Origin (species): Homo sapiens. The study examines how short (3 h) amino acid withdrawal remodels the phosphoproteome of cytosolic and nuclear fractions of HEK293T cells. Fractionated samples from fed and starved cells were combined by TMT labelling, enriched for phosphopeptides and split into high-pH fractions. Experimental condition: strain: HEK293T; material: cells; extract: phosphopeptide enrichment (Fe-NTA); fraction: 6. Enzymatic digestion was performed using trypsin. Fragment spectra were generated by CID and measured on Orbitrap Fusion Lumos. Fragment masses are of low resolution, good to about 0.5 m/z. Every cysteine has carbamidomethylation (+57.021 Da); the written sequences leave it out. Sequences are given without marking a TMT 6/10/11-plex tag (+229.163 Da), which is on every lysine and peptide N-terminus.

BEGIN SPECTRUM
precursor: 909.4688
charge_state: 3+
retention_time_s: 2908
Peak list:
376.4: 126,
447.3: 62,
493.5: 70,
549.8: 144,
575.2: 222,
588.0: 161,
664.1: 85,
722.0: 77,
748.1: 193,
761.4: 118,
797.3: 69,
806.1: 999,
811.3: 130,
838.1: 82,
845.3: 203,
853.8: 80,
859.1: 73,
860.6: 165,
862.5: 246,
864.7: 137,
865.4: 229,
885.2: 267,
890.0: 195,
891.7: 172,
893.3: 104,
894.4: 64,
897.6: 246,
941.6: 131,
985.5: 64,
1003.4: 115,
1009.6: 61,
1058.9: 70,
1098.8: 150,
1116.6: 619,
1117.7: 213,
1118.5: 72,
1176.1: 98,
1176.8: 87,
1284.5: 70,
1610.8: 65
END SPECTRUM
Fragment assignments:
806.1	y13 2+
1116.6	b10
862.5	y6 or y14 2+
575.2	y3
1117.7	b10 isotope
845.3	b7
588.0	y9 2+ or b4
941.6	y16 2+
376.4	y1
761.4	y5
1003.4	b9
1176.1	b22 2+
722.0	y11 2+
1284.5	b12
1610.8	y13
985.5	b9-H2O
447.3	y2
Shortlist:
  SGVDSAVGTLPATS[+79.9663]PQSTSVQAK, 70%
  SGVDSAVGTLPATSPQS[+79.9663]TSVQAK, 15%
  SGVDSAVGTLPATSPQST[+79.9663]SVQAK, 5%
  SGVDSAVGTLPAT[+79.9663]SPQSTSVQAK, 5%
Same sequence; the site is what is uncertain.
From protein: Treacle protein (TCOF1, Q13428)
Residues: 1098-1120
Precursor neutral mass: 2725.385 Da